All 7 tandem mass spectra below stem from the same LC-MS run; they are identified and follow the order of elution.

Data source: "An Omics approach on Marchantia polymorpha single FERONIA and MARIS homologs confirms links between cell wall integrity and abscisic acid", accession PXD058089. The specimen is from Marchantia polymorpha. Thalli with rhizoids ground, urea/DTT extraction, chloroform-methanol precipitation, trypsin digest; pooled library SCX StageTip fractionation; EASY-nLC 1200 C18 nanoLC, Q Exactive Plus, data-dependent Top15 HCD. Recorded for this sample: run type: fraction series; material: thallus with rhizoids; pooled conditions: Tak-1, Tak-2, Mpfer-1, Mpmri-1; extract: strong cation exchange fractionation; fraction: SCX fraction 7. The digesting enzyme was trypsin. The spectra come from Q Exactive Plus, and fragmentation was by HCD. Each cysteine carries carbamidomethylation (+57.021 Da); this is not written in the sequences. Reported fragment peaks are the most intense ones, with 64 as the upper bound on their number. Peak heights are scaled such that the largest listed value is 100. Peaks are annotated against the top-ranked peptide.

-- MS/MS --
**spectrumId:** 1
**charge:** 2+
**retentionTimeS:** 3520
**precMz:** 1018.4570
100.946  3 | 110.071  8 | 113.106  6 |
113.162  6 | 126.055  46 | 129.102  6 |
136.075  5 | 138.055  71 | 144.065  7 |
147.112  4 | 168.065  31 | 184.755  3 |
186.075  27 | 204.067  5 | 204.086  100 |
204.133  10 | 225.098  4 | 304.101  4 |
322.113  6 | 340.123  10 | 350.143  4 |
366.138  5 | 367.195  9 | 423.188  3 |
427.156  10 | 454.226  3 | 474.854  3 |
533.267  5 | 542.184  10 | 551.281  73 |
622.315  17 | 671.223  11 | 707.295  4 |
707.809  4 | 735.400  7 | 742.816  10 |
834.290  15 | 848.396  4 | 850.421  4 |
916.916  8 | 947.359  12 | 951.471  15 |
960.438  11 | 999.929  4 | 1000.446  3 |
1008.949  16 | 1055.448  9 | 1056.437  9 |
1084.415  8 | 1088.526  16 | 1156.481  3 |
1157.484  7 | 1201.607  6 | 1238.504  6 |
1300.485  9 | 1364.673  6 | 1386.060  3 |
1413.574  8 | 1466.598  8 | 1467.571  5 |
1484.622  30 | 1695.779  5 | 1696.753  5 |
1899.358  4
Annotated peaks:
147.112 → y_1
204.133 → y_2
367.195 → y_3
454.226 → y_4
551.281 → y_5
622.315 → y_6
735.400 → y_7
850.421 → y_8
951.471 → y_9
1088.526 → y_10
1201.607 → y_11
1364.673 → y_12
1695.779 → y_15
848.396 → y_15 2+
916.916 → y_16 2+
960.438 → y_17 2+
340.123 → b_3
427.156 → b_4
542.184 → b_5
671.223 → b_6
834.290 → b_7
947.359 → b_8
1084.415 → b_9
1300.485 → b_11
1413.574 → b_12
707.295 → b_12 2+
1484.622 → b_13
742.816 → b_13 2+
129.102 → y_1-H2O
533.267 → y_5-H2O
322.113 → b_3-H2O
1466.598 → b_13-H2O
1056.437 → a_9
1008.949 → parent-H2O 2+
225.098 → int SH
110.071 → Imm-H
136.075 → Imm-Y
Call: DSHSDEYLHTDLAPSYGK as its M+1 isotope
ID confidence: 99%
Modified residues: none
Chemical formula: C88H127N23O33
Matched intensity: 51%
Observed mass: 2034.899 Da (M+1 peak)
Order not fixed by the main ion series: none

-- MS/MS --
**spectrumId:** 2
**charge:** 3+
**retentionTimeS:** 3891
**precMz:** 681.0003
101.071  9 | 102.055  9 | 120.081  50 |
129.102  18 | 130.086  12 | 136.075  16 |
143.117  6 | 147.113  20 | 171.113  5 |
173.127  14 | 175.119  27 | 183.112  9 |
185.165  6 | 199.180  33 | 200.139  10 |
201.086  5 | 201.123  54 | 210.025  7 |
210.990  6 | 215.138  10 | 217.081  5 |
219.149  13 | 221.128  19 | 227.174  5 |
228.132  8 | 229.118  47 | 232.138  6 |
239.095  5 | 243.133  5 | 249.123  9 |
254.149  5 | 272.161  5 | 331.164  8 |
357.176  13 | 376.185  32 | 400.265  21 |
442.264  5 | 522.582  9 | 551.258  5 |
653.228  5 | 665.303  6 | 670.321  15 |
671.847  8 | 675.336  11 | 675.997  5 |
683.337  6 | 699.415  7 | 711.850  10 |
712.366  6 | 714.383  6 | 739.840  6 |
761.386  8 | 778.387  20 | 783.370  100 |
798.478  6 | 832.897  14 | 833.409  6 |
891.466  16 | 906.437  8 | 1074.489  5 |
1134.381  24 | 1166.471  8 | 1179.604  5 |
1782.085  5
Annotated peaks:
175.119 → y_1
400.265 → y_3
699.415 → y_6
798.478 → y_7
1179.604 → y_10
670.321 → y_11 2+
783.370 → y_13 2+
832.897 → y_14 2+
906.437 → y_15 2+
229.118 → b_2
376.185 → b_3
683.337 → b_6-H2O
201.123 → a_2
143.117 → int AV-CO
171.113 → int AV
201.086 → int EA
653.228 → int PECHE
102.055 → Imm-E
120.081 → Imm-F
Call: DLFVPECHEDVEAVPKR as its M+1 isotope
ID confidence: 99%
Modified residues: only the fixed ones
Chemical formula: C89H138N24O29S
Matched intensity: 49%
Observed mass: 2039.979 Da (M+1 peak)
Order not fixed by the main ion series: D1-L2, P5-E6, H8-D10, E12-V14, P15-K16

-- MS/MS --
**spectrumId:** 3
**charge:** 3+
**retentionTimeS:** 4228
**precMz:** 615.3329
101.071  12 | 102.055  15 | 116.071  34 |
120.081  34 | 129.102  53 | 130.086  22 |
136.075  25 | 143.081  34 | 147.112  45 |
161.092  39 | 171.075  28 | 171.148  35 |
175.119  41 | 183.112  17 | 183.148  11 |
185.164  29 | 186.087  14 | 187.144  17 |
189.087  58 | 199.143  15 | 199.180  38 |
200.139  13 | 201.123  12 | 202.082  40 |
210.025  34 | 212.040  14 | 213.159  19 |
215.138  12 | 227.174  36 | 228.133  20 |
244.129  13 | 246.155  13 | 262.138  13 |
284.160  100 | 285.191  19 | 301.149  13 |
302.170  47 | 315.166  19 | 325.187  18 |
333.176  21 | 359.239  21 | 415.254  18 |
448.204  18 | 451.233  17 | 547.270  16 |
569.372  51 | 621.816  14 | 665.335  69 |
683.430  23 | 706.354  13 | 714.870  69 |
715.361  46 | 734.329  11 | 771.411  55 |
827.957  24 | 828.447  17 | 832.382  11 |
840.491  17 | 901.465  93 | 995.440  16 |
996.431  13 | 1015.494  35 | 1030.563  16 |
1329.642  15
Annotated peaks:
147.112 → y_1
262.138 → y_2
333.176 → y_3
448.204 → y_4
547.270 → y_5
901.465 → y_8
451.233 → y_8 2+
1015.494 → y_9
621.816 → y_11 2+
665.335 → y_12 2+
714.870 → y_13 2+
771.411 → y_14 2+
827.957 → y_15 2+
189.087 → b_2
302.170 → b_3
415.254 → b_4
129.102 → y_1-H2O
130.086 → y_1-NH3
244.129 → y_2-H2O
315.166 → y_3-H2O
706.354 → y_13-NH3 2+
171.075 → b_2-H2O
284.160 → b_3-H2O
161.092 → a_2
185.164 → int LV-CO
187.144 → int TL-CO
199.180 → int LL-CO
200.139 → int NL-CO
202.082 → int SN
213.159 → int LV
215.138 → int TL
227.174 → int LL
228.133 → int NL
301.149 → int VSN
325.187 → int LNP
102.055 → Imm-E
Call: STLLVSNLNPEKVDADK as its M+1 isotope
ID confidence: 99%
Modified residues: none
Chemical formula: C79H135N21O29
Matched intensity: 65%
Observed mass: 1842.977 Da (M+1 peak)
Order not fixed by the main ion series: S1-T2, N7-L8, P10-K12

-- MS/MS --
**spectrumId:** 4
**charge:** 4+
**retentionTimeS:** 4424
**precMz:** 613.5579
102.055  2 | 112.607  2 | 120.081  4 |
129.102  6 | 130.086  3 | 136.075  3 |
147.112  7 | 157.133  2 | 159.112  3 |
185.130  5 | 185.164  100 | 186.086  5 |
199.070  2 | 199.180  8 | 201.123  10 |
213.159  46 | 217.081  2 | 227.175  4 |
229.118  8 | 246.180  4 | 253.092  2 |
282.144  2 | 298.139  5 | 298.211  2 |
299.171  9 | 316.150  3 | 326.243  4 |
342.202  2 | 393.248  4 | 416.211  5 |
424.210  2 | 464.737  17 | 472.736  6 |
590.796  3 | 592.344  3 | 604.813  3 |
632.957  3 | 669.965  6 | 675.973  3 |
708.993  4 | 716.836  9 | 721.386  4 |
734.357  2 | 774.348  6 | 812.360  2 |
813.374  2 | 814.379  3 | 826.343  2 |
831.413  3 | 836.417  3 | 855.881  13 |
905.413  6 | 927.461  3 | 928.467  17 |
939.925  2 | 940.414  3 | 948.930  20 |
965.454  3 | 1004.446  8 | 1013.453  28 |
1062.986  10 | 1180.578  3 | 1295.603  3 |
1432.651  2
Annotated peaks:
147.112 → y_1
246.180 → y_2
393.248 → y_3
592.344 → y_5
721.386 → y_6
836.417 → y_7
965.454 → y_8
1180.578 → y_10
590.796 → y_10 2+
1295.603 → y_11
716.836 → y_12 2+
774.348 → y_13 2+
855.881 → y_14 2+
905.413 → y_15 2+
948.930 → y_16 2+
632.957 → y_16 3+
1013.453 → y_17 2+
675.973 → y_17 3+
1062.986 → y_18 2+
708.993 → y_18 3+
213.159 → b_2
326.243 → b_3
129.102 → y_1-H2O
130.086 → y_1-NH3
939.925 → y_16-H2O 2+
940.414 → y_16-NH3 2+
1004.446 → y_17-H2O 2+
185.164 → a_2
199.070 → int ES-H2O
199.180 → int II-CO
201.123 → int VE-CO
217.081 → int ES
227.175 → int II
229.118 → int VE
253.092 → int DH
298.139 → int VES-H2O
316.150 → int VES
342.202 → int IVE
102.055 → Imm-E
120.081 → Imm-F
136.075 → Imm-Y
Call: VIIVESVYDHDSKEDEAQFVK as its M+1 isotope
ID confidence: 99%
Modified residues: none
Chemical formula: C109H168N26O38
Matched intensity: 78%
Observed mass: 2450.202 Da (M+1 peak)
Order not fixed by the main ion series: V1-I2, S12-K13, A17-Q18

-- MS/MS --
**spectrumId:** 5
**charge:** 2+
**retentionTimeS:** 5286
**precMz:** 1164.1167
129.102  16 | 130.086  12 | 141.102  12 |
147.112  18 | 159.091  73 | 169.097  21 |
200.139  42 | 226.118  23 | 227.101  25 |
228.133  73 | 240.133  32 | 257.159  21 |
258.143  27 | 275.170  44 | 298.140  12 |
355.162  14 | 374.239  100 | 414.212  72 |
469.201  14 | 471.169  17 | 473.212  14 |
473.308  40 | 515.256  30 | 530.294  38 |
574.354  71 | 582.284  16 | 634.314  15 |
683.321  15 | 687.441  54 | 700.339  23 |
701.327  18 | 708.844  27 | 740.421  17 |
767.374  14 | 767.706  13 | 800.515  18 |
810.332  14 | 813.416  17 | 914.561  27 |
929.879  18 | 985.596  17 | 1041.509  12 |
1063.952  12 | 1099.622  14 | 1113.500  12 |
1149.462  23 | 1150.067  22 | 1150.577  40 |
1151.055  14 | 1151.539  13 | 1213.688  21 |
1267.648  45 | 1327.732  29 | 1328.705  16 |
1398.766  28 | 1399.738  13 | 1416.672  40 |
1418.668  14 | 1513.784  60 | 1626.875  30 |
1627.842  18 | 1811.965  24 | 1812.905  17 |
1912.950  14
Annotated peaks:
147.112 → y_1
275.170 → y_2
374.239 → y_3
473.308 → y_4
574.354 → y_5
687.441 → y_6
800.515 → y_7
914.561 → y_8
985.596 → y_9
1213.688 → y_11
1327.732 → y_12
1398.766 → y_13
1513.784 → y_14
1626.875 → y_15
1811.965 → y_17
228.133 → b_2
414.212 → b_3
515.256 → b_4
700.339 → b_6
813.416 → b_7
129.102 → y_1-H2O
130.086 → y_1-NH3
257.159 → y_2-H2O
258.143 → y_2-NH3
683.321 → b_6-NH3
200.139 → a_2
473.212 → int WTGQ
159.091 → Imm-W
Call: NLWTGQLDANNNANILTVVQK as its M+1 isotope
ID confidence: 99%
Modified residues: none
Chemical formula: C101H164N30O33
Matched intensity: 59%
Observed mass: 2326.219 Da (M+1 peak)
Order not fixed by the main ion series: N1-L2, G5-Q6

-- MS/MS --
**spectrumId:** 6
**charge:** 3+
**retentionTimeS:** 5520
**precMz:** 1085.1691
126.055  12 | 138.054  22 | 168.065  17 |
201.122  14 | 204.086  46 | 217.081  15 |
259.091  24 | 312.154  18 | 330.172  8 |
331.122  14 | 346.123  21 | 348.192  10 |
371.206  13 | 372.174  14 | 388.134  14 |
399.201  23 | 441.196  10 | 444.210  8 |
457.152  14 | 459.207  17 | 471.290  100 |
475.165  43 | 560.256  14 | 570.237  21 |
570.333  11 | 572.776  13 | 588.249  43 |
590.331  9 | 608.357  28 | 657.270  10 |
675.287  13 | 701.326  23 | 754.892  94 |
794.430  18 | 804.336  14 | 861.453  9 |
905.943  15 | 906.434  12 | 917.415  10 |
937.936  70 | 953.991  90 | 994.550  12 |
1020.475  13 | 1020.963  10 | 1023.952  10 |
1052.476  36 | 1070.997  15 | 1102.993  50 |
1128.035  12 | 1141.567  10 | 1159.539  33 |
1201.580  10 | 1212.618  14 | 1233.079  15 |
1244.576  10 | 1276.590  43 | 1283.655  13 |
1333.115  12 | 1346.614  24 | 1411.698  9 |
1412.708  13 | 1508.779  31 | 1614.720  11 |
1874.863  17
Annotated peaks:
471.290 → y_4
608.357 → y_5
794.430 → y_6
994.550 → y_8
1141.567 → y_9
1212.618 → y_10
1283.655 → y_11
1412.708 → y_12
1874.863 → y_16
937.936 → y_16 2+
1023.952 → y_18 2+
1052.476 → y_19 2+
1102.993 → y_20 2+
1159.539 → y_21 2+
1233.079 → y_22 2+
1276.590 → y_23 2+
1333.115 → y_24 2+
201.122 → b_2
330.172 → b_3
459.207 → b_4
588.249 → b_5
701.326 → b_6
905.943 → y_16-CH4SO 2+
1020.475 → y_19-CH4SO 2+
1070.997 → y_20-CH4SO 2+
312.154 → b_3-H2O
441.196 → b_4-H2O
570.237 → b_5-H2O
917.415 → b_8-H2O
560.256 → a_5
217.081 → int SE
259.091 → int EE
331.122 → int TGGD
346.123 → int SEE
348.192 → int ISF
372.174 → int EEI
388.134 → int EEE
475.165 → int SEEE
Call: ISEEEISFLTGGDPYSDEAAM(+15.99)SLWHPNLK as its M+1 isotope
ID confidence: 99%
Modified residues: oxidation on M21
Chemical formula: C144H214N34O50S
Matched intensity: 61%
Observed mass: 3252.485 Da (M+1 peak)
Order not fixed by the main ion series: I1-S2, G12-D13, P14-D17, S22-L23, P26-K29

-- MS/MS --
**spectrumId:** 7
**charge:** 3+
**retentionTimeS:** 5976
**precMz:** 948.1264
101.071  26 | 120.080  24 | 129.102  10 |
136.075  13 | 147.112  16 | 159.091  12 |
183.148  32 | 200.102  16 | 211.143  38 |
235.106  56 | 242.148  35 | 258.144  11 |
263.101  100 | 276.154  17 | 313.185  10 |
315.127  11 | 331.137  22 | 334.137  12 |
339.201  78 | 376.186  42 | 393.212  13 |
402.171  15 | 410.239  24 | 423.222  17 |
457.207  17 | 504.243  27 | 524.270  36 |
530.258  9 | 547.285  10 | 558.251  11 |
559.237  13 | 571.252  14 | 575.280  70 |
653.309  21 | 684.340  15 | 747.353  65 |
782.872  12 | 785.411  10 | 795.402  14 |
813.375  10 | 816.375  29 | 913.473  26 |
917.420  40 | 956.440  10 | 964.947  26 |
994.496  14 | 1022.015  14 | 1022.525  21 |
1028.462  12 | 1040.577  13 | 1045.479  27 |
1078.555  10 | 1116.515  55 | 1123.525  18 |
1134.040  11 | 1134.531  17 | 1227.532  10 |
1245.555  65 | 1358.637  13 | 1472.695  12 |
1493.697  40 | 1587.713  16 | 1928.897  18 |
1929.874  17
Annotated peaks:
147.112 → y_1
276.154 → y_2
423.222 → y_3
524.270 → y_4
653.309 → y_5
816.375 → y_6
917.420 → y_7
1045.479 → y_8
1116.515 → y_9
1245.555 → y_10
1358.637 → y_11
1472.695 → y_12
1587.713 → y_13
1928.897 → y_16
964.947 → y_16 2+
1134.040 → y_19 2+
263.101 → b_2
376.186 → b_3
504.243 → b_4
575.280 → b_5
785.411 → b_7
913.473 → b_8
129.102 → y_1-H2O
258.144 → y_2-H2O
1028.462 → y_8-NH3
956.440 → y_16-NH3 2+
558.251 → b_5-NH3
235.106 → a_2
547.285 → a_5
183.148 → int PL-CO
200.102 → int QA
211.143 → int PL
242.148 → int LQ
313.185 → int LQA
339.201 → int PLQ
410.239 → int LQAP
457.207 → int PLMD
571.252 → int PLMDN
684.340 → int PLMDNL
101.071 → Imm-Q
120.080 → Imm-F
136.075 → Imm-Y
Call: DFLQAPLQPLMDNLEAQTYETFEK as its M+1 isotope
ID confidence: 99%
Modified residues: none
Chemical formula: C128H193N29O42S
Matched intensity: 75%
Observed mass: 2841.357 Da (M+1 peak)
Order not fixed by the main ion series: D1-F2, P6-L7, P9-M11